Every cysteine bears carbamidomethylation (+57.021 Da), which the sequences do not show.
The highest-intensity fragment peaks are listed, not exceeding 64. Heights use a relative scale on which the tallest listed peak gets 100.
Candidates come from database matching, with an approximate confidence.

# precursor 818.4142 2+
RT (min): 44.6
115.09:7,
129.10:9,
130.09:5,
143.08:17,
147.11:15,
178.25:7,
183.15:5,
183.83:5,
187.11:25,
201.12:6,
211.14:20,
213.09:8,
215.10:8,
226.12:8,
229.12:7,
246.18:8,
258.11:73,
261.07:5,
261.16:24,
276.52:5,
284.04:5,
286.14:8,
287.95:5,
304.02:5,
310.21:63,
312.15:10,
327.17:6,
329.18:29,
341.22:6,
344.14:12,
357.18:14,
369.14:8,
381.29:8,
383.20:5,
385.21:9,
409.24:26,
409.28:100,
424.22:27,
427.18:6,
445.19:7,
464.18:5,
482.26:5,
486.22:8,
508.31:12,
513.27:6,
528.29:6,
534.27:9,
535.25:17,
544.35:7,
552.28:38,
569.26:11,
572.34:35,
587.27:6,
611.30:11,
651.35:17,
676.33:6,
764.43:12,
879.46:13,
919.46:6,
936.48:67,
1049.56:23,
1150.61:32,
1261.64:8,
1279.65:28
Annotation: {"a2": 115.09, "y1-H2O": 129.10, "y1-NH3": 130.09, "b2": 143.08, "y1": 147.11, "internal-DV-CO": 187.11, "internal-VE-CO": 201.12, "internal-DV": 215.10, "internal-VE": 229.12, "b3": 258.11, "y2": 261.16, "internal-ADV": 286.14, "a4": 329.18, "internal-LVQ": 341.22, "internal-DVE": 344.14, "b4": 357.18, "internal-GDLV": 385.21, "y3": 424.22, "internal-DVET": 445.19, "b5": 486.22, "y4-H2O": 534.27, "y4-NH3": 535.25, "y4": 552.28, "b6-H2O": 569.26, "b6": 587.27, "y5": 651.35, "y6": 764.43, "y7": 879.46, "y8": 936.48, "y9": 1049.56, "y10": 1150.61, "y11-H2O": 1261.64, "y11": 1279.65}
Proposed peptides: {"AADVETLGDLVQYNK": "99%"}
PTMs: none
Elemental formula: C71H114N18O26
Theoretical neutral mass: 1634.8152 Da
Mass error: -0.8 ppm
Share of listed intensity explained: 59%
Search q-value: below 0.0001
Protein: DNA-directed RNA polymerase subunit alpha (rpoA, A0A2G8I966)
Precursor neutral mass: 1634.814 Da

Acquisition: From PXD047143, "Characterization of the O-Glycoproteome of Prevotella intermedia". The sample was sourced from Prevotella intermedia ATCC 25611 = DSM 20706. Recorded for this sample: strain: ATCC 25611. The protease here was trypsin. The mass spectrometer used for acquisition was Orbitrap Fusion Lumos.